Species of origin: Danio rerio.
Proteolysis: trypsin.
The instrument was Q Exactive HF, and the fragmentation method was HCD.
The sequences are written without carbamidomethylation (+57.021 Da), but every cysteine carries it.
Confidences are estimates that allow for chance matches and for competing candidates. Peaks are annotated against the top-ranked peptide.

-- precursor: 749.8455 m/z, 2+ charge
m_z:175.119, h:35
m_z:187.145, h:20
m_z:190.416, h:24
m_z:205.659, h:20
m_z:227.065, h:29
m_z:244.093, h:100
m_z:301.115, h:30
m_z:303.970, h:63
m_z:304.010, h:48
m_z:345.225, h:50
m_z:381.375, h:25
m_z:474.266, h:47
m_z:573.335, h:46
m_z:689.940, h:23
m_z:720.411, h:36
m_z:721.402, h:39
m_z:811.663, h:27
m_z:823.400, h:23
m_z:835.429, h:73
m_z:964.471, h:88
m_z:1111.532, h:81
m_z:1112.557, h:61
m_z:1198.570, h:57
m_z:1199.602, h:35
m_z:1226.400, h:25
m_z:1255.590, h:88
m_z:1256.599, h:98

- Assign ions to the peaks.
  175.119 y1; 345.225 y3; 474.266 y4; 573.335 y5; 720.411 y6; 835.429 y7; 964.471 y8; 1111.532 y9; 1198.570 y10; 1255.590 y11; 244.093 b2; 301.115 b3; 227.065 b2-NH3; 1256.599 y11 isotope

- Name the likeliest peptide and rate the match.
  DQGSFEDFVEGLR
Confidence: 0.99
Close rivals: none close

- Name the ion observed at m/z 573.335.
  What appears at m/z 573.335 is y5, namely the last 5 residues (VEGLR), charge 1+.

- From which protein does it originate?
  Myosin light polypeptide 6 isoform X1 (myl6, F1QWU4), residues 82 to 94.

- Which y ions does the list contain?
  y1, y3, y4, y5, y6, y7, y8, y9, y10 and y11.

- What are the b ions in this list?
  b2 and b3.